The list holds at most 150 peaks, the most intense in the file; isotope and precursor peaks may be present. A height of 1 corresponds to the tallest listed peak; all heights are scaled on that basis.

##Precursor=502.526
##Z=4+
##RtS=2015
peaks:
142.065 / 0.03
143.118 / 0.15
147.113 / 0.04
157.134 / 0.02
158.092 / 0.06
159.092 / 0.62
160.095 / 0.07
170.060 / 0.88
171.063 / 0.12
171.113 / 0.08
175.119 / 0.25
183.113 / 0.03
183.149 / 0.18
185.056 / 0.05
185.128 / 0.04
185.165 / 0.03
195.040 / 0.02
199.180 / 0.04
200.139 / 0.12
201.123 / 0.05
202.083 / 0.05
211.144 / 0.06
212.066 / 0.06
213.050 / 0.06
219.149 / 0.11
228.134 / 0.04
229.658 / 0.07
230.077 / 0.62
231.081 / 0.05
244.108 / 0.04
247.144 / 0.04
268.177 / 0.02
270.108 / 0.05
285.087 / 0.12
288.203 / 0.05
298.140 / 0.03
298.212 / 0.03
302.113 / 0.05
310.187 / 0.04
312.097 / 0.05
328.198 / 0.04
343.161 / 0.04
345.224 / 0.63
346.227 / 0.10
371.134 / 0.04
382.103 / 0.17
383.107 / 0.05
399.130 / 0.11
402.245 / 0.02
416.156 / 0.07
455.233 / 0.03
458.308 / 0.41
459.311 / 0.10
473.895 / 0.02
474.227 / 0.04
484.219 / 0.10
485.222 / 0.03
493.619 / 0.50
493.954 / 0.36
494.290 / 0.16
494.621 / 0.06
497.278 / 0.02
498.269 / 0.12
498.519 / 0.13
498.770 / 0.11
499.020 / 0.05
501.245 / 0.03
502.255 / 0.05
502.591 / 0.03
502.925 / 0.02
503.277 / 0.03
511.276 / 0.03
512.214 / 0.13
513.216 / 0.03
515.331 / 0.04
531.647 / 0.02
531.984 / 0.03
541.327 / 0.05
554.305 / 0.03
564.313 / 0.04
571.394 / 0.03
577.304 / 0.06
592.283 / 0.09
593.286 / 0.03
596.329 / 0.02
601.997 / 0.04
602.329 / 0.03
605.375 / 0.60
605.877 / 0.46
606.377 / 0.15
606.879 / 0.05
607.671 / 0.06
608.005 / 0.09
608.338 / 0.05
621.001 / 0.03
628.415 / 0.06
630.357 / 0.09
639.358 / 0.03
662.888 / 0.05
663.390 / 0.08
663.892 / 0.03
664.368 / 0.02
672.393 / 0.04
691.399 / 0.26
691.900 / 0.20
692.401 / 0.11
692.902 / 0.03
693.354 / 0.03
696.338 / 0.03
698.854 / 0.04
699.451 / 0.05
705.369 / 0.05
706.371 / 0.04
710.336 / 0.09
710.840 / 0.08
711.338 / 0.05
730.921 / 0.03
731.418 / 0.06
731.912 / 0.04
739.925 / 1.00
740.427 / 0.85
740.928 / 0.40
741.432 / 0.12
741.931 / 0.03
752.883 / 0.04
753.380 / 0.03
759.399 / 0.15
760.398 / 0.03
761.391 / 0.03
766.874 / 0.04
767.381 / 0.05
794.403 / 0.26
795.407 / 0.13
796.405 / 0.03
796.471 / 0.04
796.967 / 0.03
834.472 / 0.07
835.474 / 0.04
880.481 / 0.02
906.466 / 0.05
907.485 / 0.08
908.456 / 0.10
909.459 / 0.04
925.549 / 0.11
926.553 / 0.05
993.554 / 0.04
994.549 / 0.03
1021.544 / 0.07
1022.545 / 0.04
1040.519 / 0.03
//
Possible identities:
- WDNLPGDKRPEAGLLGIR [near certain]
Modified residues: none
Monoisotopic mass: 2006.0698 Da
Intensity explained: 70%
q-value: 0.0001
Species: Acetivibrio thermocellus
Peak labels:
m/z 175.119: y1 +R
m/z 288.203: y2 +I
m/z 345.224: y3 +G
m/z 458.308: y4 +L
m/z 229.658: y4^2+
m/z 571.394: y5 +L
m/z 628.415: y6 +G
m/z 699.451: y7 +A
m/z 925.549: y9 +PE
m/z 541.327: y10^2+ +R
m/z 605.375: y11^2+ +K
m/z 662.888: y12^2+ +D
m/z 691.399: y13^2+ +G
m/z 739.925: y14^2+ +P
m/z 493.619: y14^3+
m/z 796.471: y15^2+ +L
m/z 607.671: y17^3+ +DN
m/z 302.113: b2 +WD
m/z 416.156: b3 +N
m/z 158.092: y1-NH3
m/z 328.198: y3-NH3
m/z 730.921: y14-H2O^2+
m/z 731.418: y14-NH3^2+
m/z 399.130: b3-NH3
m/z 512.214: b4-NH3
m/z 710.336: b13-NH3^2+
m/z 766.874: b14-NH3^2+
m/z 498.269: parent-NH3^4+
m/z 143.118: int. GL-CO
m/z 171.113: int. GL
m/z 183.149: int. LP-CO
m/z 200.139: int. NL-CO
m/z 202.083: int. DN-CO
m/z 211.144: int. LP
m/z 228.134: int. NL
m/z 230.077: int. DN
m/z 270.108: int. PGD
m/z 298.140: int. PEA
m/z 343.161: int. DNL
m/z 554.305: int. PGDKR
m/z 159.092: immonium W
m/z 160.095: immonium W iso1
m/z 231.081: int. DN iso1
m/z 346.227: y3 iso1
m/z 459.311: y4 iso1
m/z 493.954: y14^3+ iso1
m/z 494.290: y14^3+ iso2
m/z 494.621: y14^3+ iso3
m/z 498.519: parent-NH3^4+ iso1
m/z 498.770: parent-NH3^4+ iso2
m/z 499.020: parent-NH3^4+ iso3
m/z 513.216: b4-NH3 iso1
m/z 605.877: y11^2+ iso1
m/z 606.377: y11^2+ iso2
m/z 606.879: y11^2+ iso3
m/z 608.005: y17^3+ iso1
m/z 608.338: y17^3+ iso2
m/z 663.390: y12^2+ iso1
m/z 663.892: y12^2+ iso2
m/z 691.900: y13^2+ iso1
m/z 692.401: y13^2+ iso2
m/z 692.902: y13^2+ iso3
m/z 710.840: b13-NH3^2+ iso1
m/z 711.338: b13-NH3^2+ iso2
m/z 740.427: y14^2+ iso1
m/z 740.928: y14^2+ iso2
m/z 741.432: y14^2+ iso3
m/z 767.381: b14-NH3^2+ iso1
m/z 796.967: y15^2+ iso1
m/z 926.553: y9 iso1

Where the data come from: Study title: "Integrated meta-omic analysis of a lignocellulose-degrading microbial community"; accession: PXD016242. A cellulose-degrading, methane-producing microbial consortium (SEM1b) enriched from a biogas reactor was grown on spruce cellulose and sampled over its life cycle at eight time points in triplicate flasks. Metaproteomics, with metatranscriptomics and metabolomics, was used to estimate absolute protein and RNA levels and protein-to-RNA ratios per population over time. Sample conditions: organism: SEM1b microbial consortium (Ruminiclostridium thermocellum, Coprothermobacter proteolyticus, Methanothermobacter thermautotrophicus and others); material: cells from culture; medium: spruce cellulose medium; time: 23 h. Digestion protease: trypsin. Acquisition details: instrument Q Exactive, fragmentation HCD.